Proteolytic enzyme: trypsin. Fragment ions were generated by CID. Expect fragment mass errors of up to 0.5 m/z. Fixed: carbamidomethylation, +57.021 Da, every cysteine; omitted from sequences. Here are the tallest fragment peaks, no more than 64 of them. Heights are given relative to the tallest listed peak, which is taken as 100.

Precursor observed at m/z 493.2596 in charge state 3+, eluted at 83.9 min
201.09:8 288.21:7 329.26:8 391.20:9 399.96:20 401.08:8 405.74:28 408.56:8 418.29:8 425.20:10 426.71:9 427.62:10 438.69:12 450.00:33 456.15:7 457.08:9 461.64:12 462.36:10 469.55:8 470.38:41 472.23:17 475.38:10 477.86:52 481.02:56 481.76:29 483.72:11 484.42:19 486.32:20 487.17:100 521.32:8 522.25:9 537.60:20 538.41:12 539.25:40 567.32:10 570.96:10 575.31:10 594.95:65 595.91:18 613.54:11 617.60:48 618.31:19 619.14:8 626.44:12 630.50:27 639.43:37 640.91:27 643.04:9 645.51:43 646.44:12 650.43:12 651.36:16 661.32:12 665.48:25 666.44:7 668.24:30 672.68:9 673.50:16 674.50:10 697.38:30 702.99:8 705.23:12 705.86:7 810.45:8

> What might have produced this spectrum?
TVQPISALENSYR
Assignment confidence: 99%

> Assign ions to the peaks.
201.09: b2 | 329.26: b3 | 391.20: y6^2 | 405.74: b8^2 | 425.20: y3 | 426.71: y7^2 | 470.38: y8^2 or b9^2 | 487.17: precursor-H2O^3 | 522.25: b5-NH3 or y4-NH3 | 539.25: y4 or b5 | 570.96: b11^2 | 575.31: y10^2 | 626.44: b6 | 639.43: y11^2 | 668.24: y5 | 697.38: b7 | 810.45: b8